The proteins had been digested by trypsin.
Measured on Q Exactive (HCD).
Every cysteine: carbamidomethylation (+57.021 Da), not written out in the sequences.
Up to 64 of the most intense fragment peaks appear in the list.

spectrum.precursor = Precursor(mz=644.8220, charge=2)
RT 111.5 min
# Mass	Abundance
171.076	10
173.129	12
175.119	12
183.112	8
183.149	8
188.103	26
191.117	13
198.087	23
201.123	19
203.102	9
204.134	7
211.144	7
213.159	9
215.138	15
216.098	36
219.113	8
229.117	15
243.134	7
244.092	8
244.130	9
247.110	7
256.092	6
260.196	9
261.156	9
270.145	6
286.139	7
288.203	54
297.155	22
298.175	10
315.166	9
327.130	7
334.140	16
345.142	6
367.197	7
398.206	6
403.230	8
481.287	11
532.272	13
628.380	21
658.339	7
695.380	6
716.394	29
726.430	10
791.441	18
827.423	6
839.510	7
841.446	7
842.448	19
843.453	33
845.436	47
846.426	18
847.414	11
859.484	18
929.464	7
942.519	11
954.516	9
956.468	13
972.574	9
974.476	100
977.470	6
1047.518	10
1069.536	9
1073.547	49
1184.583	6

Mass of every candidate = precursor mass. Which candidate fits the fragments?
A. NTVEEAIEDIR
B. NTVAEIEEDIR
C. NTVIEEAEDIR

A, i.e. NTVEEAIEDIR.

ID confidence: 0.99
Peak assignments: internal TV-CO = 173.129 | y1+ = 175.119 | internal TV-H2O = 183.112 | a2+ = 188.103 | b2-H2O+ = 198.087 | internal TV = 201.123 | internal IE-CO = 215.138 | b2+ = 216.098 | internal VE = 229.117 | internal IE = 243.134 | y2+ = 288.203 | b3-H2O+ = 297.155 | b3+ = 315.166 | y3+ = 403.230 | y4+ = 532.272 | y6+ = 716.394 | y7-H2O+ = 827.423 | y7+ = 845.436 | y8-H2O+ = 956.468 | y8+ = 974.476 | y9+ = 1073.547